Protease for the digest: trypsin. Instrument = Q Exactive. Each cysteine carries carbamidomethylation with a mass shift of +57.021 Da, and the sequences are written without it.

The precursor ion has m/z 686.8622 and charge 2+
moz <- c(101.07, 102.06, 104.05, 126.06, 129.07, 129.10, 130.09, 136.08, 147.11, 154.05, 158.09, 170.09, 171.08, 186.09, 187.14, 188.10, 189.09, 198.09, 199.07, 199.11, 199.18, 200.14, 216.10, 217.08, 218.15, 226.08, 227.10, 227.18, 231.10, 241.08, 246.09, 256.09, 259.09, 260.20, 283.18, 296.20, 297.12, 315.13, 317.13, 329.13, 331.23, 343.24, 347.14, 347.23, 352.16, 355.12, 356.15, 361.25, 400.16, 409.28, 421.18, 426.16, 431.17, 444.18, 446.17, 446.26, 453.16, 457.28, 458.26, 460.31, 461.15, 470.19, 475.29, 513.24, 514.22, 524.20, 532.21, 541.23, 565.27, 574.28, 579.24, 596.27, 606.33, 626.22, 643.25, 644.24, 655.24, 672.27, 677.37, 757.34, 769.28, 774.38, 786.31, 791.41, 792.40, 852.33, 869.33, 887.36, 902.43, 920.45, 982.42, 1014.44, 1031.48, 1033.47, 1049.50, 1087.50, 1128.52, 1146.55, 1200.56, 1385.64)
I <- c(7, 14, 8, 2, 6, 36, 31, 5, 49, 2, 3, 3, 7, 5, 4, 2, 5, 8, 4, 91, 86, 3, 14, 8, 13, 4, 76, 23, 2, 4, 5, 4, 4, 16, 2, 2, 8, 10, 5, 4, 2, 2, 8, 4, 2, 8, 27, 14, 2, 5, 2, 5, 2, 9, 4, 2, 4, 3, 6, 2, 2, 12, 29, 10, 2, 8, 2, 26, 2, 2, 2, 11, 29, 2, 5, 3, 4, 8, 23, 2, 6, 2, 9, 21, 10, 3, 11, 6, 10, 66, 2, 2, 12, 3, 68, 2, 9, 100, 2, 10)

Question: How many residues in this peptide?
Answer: 12 amino acid residues.

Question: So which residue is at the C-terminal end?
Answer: Lysine, K.

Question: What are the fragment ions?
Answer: 102.06 imm. E, 104.05 imm. M, 129.10 y1-H2O+, 130.09 y1-NH3+, 147.11 y1+, 158.09 internal NA-CO, 186.09 internal NA, 188.10 internal NT-CO, 198.09 internal NT-H2O, 199.11 internal PE-CO, 199.18 a2+, 216.10 internal NT, 227.10 internal PE, 227.18 b2+, 231.10 internal EE-CO, 241.08 internal EE-H2O, 246.09 internal MN, 259.09 internal EE, 260.20 y2+, 297.12 internal ENA-H2O, 315.13 internal ENA, 317.13 internal NAM, 329.13 internal MNT-H2O, 343.24 y3-H2O+, 347.14 internal MNT, 356.15 internal PEE, 361.25 y3+, 431.17 internal NAMN, 446.17 internal ENAM, 457.28 y4-H2O+, 458.26 y4-NH3+, 470.19 internal PEEN, 475.29 y4+, 541.23 internal PEENA, 565.27 y10-NH3++, 606.33 y5+, 672.27 internal PEENAM, 677.37 y6+, 774.38 y7-NH3+, 791.41 y7+, 920.45 y8+, 1031.48 y9-H2O+, 1049.50 y9+, 1146.55 y10+

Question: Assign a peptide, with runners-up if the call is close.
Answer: ILPEENAMNTLK
Confidence: 0.99

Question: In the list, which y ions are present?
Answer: y1, y2, y3, y4, y5, y6, y7, y8, y9 and y10.

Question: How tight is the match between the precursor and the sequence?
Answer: We calculate m/z 686.8607, so the error is +2.2 ppm.